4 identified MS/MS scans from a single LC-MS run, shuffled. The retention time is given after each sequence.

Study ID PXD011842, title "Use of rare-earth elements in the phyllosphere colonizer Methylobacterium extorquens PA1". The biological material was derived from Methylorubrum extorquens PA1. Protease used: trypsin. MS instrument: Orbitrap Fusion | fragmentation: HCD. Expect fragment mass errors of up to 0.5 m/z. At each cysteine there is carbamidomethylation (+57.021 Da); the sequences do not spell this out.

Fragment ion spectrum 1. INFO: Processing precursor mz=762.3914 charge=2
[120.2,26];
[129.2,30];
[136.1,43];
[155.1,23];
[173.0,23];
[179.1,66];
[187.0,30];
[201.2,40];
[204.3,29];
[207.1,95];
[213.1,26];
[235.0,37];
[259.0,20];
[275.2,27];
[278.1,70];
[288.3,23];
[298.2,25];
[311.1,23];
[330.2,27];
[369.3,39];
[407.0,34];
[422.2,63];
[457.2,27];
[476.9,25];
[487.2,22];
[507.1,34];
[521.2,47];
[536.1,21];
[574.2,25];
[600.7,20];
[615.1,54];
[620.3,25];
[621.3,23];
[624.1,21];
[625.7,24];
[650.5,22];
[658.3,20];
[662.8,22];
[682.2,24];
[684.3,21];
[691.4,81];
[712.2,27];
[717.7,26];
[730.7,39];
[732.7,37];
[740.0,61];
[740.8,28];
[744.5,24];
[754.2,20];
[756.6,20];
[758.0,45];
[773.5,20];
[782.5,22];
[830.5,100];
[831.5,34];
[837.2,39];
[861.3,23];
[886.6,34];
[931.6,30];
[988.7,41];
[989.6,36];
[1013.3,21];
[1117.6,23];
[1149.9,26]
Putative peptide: (+43.01)-YAEEGTPLVVFAGK
How sure: 0.85
Runners-up: something unlisted (prob. 0.15)
What each peak is:
  120.2 immonium F
  129.2 y1-H2O
  136.1 immonium Y
  179.1 a1
  187.0 y2-NH3
  204.3 y2
  207.1 b1
  275.2 y3
  278.1 b2
  407.0 b3
  422.2 y4
  521.2 y5
  536.1 b4
  620.3 y6
  624.1 y12++
  830.5 y8
  831.5 y8 13C
  931.6 y9
  988.7 y10
  1117.6 y11
Eluted at 94.9 min

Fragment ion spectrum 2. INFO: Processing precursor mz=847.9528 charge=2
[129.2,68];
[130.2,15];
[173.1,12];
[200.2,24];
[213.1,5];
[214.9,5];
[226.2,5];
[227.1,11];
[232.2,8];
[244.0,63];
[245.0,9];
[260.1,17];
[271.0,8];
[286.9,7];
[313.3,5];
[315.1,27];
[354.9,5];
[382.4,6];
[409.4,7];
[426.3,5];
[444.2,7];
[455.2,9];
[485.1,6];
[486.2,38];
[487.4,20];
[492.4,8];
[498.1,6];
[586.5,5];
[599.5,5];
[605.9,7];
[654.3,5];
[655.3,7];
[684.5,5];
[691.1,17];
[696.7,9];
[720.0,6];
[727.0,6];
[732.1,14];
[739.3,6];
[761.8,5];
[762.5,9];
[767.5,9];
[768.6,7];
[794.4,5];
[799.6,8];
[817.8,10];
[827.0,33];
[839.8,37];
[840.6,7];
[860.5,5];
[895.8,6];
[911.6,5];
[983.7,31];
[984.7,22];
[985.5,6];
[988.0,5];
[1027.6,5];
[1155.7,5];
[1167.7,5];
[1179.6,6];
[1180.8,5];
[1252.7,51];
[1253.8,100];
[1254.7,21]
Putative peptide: (+43.01)-EAAKPEDLAQLPEIK
How sure: 0.85
Runners-up: something unlisted (prob. 0.15)
What each peak is:
  129.2 y1-H2O
  173.1 b1
  226.2 b2-H2O
  244.0 b2
  260.1 y2
  315.1 b3
  426.3 b4-NH3
  486.2 y4
  599.5 y5
  691.1 y12++
  761.8 y14++
  839.8 prec-NH3++
  911.6 y8
  1155.7 y10
  1252.7 y11
Eluted at 67.4 min

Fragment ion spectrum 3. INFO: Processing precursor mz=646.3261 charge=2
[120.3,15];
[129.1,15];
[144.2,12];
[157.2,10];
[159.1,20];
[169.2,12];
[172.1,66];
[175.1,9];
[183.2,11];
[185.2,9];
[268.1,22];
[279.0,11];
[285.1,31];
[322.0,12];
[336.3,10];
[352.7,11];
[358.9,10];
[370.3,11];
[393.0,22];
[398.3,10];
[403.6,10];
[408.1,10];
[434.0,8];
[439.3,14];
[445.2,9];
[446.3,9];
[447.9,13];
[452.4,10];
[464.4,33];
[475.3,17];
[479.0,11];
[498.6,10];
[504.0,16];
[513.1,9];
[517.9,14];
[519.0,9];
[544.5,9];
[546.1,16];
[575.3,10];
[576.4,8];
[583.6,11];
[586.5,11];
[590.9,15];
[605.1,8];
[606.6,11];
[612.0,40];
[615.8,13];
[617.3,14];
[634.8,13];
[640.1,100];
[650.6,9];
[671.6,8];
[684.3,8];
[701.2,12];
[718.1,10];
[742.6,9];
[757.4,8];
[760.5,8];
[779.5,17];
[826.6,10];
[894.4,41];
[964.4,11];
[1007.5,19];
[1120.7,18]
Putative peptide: (+43.01)-QILDEWAAFR
How sure: 0.90
What each peak is:
  120.3 immonium F
  144.2 a1
  159.1 immonium W
  172.1 b1
  175.1 y1
  268.1 b2-NH3
  285.1 b2
  322.0 y2
  370.3 a3
  398.3 b3
  446.3 y4-H2O
  447.9 y7++
  464.4 y4
  779.5 y6
  894.4 y7
  1007.5 y8
  1120.7 y9
Eluted at 105.9 min

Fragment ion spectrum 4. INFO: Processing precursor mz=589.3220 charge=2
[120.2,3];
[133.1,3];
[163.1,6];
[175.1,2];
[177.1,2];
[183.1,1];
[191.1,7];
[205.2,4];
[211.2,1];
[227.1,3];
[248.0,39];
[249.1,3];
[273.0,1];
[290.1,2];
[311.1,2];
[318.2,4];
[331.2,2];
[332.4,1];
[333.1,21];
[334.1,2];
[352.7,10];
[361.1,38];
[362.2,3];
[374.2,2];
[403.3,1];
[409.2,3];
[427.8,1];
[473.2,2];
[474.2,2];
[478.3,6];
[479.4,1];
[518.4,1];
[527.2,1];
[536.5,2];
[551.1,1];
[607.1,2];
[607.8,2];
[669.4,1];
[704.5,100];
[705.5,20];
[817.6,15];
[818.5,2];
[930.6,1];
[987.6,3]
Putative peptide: (+43.01)-FGLIPEFVGR
How sure: 0.90
What each peak is:
  120.2 immonium F
  163.1 a1
  191.1 b1
  248.0 b2
  333.1 a3
  352.7 y6++
  361.1 b3
  362.2 b3 13C
  409.2 y7++
  478.3 y4
  479.4 y4 13C
  704.5 y6
  705.5 y6 13C
  817.6 y7
  818.5 y7 13C
  987.6 y9
Eluted at 109.2 min